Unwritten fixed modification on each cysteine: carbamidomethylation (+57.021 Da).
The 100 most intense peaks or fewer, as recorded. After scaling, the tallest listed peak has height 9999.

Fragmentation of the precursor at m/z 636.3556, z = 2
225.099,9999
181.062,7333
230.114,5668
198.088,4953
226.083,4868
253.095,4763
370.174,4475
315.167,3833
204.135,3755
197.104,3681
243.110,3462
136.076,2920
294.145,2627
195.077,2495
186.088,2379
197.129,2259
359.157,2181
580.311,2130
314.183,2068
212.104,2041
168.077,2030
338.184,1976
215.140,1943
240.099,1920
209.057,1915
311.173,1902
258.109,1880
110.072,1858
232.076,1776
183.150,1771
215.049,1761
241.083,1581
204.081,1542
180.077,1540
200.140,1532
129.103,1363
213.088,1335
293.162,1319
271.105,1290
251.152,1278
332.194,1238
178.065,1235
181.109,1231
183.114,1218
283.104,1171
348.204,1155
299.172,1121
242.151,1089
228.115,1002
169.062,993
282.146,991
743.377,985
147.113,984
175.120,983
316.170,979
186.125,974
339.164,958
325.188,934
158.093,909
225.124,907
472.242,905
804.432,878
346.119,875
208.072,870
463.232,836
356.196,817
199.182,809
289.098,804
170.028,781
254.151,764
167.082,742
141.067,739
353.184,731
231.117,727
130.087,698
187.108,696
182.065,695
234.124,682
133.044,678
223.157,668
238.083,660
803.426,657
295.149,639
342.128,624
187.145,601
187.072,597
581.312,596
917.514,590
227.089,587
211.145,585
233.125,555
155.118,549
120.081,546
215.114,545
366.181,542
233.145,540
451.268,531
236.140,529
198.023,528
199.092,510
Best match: QNILTQELQGK 99%
Chemical formula: C54H94N16O19 | Mass error: +6.7 ppm
Ions assigned: y1 (147.113) | y2 (204.135) | y3 (332.194) | y7 (803.426) | b2 (243.110) | b3 (356.196) | y1-18 (129.103) | y1-17 (130.087) | y2-18 (186.125) | y2-17 (187.108) | y3-18 (314.183) | y3-17 (315.167) | b2-18 (225.099) | b2-17 (226.083) | b3-18 (338.184) | b3-17 (339.164) | b4-18 (451.268) | a2 (215.114) | int. LQG (299.172) | int. TQE (359.157) | int. LTQE (472.242) | b2-17+i (227.089) | y3-17+i (316.170)

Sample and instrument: The sample was prepared from Mytilus galloprovincialis. Conditions of this sample: material: digestive gland. The sample was digested using trypsin. MS instrument: LTQ Orbitrap Velos.